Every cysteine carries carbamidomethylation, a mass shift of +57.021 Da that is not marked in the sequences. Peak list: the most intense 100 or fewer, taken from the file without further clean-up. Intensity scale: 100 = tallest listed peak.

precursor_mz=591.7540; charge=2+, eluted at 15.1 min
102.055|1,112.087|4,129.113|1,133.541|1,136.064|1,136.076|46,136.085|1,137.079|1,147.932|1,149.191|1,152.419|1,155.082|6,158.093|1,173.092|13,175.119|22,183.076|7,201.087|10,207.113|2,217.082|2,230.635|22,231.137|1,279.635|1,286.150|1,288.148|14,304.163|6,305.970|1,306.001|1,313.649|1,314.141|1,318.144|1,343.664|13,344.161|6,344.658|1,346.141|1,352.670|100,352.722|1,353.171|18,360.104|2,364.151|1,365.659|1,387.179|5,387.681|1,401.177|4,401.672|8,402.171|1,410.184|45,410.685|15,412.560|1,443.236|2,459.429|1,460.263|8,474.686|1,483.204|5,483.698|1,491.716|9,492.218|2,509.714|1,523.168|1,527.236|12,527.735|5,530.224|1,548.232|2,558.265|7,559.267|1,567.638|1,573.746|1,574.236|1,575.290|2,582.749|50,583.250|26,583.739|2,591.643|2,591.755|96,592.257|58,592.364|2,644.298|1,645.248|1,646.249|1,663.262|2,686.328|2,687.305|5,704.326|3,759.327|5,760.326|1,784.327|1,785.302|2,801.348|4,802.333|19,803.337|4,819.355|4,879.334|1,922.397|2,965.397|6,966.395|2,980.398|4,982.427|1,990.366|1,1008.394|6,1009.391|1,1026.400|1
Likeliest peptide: EAYDEDRER 0.99
Theoretical neutral mass: 1181.4949 Da; Error: -1.2 ppm; Share of listed intensity explained: 88%; Backbone bonds with an ion: 8 of 8; Protein match: Uncharacterized protein (CD630_15810, Q186D6); Residues: 32-40; Neutral mass: 1181.493 Da
Assigned peaks: [(102.055, "a_1"), (112.087, "immonium R-NH3"), (129.113, "immonium R"), (136.076, "immonium Y"), (137.079, "immonium Y 13C"), (158.093, "y_1-NH3"), (173.092, "a_2"), (175.119, "y_1"), (183.076, "b_2-H2O"), (201.087, "b_2"), (279.635, "y_4-NH3++"), (286.150, "y_2-H2O"), (288.148, "y_4++"), (304.163, "y_2"), (343.664, "y_5-H2O++"), (344.161, "y_5-NH3++"), (346.141, "b_3-H2O"), (352.670, "y_5++"), (353.171, "y_5++ 13C"), (360.104, "int. DED"), (364.151, "b_3"), (401.177, "y_6-H2O++"), (401.672, "y_6-NH3++"), (402.171, "y_6-NH3++ 13C"), (410.184, "y_6++"), (410.685, "y_6++ 13C"), (443.236, "y_3-NH3"), (460.263, "y_3"), (483.204, "y_7-NH3++"), (491.716, "y_7++"), (492.218, "y_7++ 13C"), (523.168, "int. YDED"), (527.236, "y_8++"), (527.735, "y_8++ 13C"), (530.224, "int. EDRE"), (558.265, "y_4-NH3"), (559.267, "y_4-NH3 13C"), (575.290, "y_4"), (582.749, "p-H2O++"), (583.250, "p-H2O++ 13C"), (591.755, "p++"), (592.257, "p++ 13C"), (686.328, "y_5-H2O"), (687.305, "y_5-NH3"), (704.326, "y_5"), (801.348, "y_6-H2O"), (802.333, "y_6-NH3"), (803.337, "y_6-NH3 13C"), (819.355, "y_6"), (965.397, "y_7-NH3"), (966.395, "y_7-NH3 13C"), (980.398, "a_8"), (982.427, "y_7"), (1008.394, "b_8"), (1009.391, "b_8 13C")]

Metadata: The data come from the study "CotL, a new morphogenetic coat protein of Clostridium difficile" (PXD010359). Sample origin: Clostridioides difficile 630. Spore protein pellets in 8 M urea/100 mM NH4HCO3, sonicated, reduced (TCEP), alkylated (iodoacetamide), digested with Lys-C then trypsin, C18 desalted; nLC-1000 coupled to Q Exactive HF, DDA. Conditions of this sample: strain: 630; material: spores; extract: total spore proteins, urea 8 M. The protease used was trypsin. Run on Q Exactive HF, fragmented with HCD.